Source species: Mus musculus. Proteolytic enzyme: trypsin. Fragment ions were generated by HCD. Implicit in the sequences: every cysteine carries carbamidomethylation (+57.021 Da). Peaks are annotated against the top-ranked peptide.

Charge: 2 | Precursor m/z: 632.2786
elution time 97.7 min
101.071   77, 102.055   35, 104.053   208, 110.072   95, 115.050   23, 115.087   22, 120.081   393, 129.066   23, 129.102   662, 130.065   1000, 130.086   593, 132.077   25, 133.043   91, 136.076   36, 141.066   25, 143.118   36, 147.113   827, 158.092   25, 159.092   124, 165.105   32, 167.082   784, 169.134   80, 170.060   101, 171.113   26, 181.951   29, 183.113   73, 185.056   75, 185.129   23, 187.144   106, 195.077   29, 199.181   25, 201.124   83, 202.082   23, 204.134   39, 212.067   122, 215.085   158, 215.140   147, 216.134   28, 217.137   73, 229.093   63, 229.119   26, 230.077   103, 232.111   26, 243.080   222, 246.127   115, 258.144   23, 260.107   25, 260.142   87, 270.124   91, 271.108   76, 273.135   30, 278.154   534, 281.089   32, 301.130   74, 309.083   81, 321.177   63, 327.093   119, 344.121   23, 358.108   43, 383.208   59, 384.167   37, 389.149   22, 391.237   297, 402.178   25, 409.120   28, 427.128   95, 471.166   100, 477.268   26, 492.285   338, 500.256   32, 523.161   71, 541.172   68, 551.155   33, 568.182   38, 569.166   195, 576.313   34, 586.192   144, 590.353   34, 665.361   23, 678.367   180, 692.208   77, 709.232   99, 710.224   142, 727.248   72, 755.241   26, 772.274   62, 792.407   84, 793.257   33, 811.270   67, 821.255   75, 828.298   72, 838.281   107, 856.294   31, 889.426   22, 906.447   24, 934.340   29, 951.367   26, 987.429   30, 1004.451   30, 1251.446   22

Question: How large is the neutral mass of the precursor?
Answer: The expression (m/z − 1.00728) × 2 evaluates to 1262.543 Da.

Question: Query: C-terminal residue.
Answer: That is lysine (K).

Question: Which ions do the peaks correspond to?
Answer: [(147.113, "y1"), (278.154, "y2"), (391.237, "y3"), (492.285, "y4"), (678.367, "y5"), (792.407, "y6"), (906.447, "y7"), (243.080, "b2"), (358.108, "b3"), (586.192, "b5"), (772.274, "b6"), (129.102, "y1-H2O"), (130.086, "y1-NH3"), (260.142, "y2-H2O"), (889.426, "y7-NH3"), (1004.451, "y8-NH3"), (568.182, "b5-H2O"), (569.166, "b5-NH3"), (755.241, "b6-NH3"), (856.294, "b7-NH3"), (215.085, "a2"), (344.121, "DNN internal"), (384.167, "NWT-H2O internal"), (402.178, "NWT internal"), (101.071, "imm(Q)"), (104.053, "imm(M)"), (159.092, "imm(W)")]

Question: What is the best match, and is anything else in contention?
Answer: [-17.0265]-QMDNNWTLMK (prob. 99%)

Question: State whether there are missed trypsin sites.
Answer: No missed cleavages.